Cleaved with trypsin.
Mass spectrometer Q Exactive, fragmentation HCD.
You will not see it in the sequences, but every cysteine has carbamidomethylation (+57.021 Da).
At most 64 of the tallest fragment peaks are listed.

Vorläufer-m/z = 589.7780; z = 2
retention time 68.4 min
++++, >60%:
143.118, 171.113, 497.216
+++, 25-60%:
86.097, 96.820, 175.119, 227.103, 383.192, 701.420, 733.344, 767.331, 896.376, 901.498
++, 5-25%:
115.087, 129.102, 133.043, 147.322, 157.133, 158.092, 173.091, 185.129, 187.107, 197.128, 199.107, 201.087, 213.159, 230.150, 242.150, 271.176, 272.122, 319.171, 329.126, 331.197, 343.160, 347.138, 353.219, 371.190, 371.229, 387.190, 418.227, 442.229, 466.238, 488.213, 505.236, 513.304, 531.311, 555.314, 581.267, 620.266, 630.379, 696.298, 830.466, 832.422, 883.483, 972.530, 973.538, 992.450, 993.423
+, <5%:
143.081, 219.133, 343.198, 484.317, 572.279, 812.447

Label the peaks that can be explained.
175.119 [y1], 319.171 [y3], 505.236 [y5], 620.266 [y6], 733.344 [y7], 832.422 [y8], 992.450 [y9], 187.107 [b2], 347.138 [b3], 158.092 [y1-NH3], 488.213 [y5-NH3], 329.126 [b3-H2O], 581.267 [p-NH3(2+)], 86.097 [L/I immonium], 133.043 [C(cam) immonium]

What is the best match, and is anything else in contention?
#1 VSCVIDADSGR (prob. 0.99)

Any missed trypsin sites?
No, none.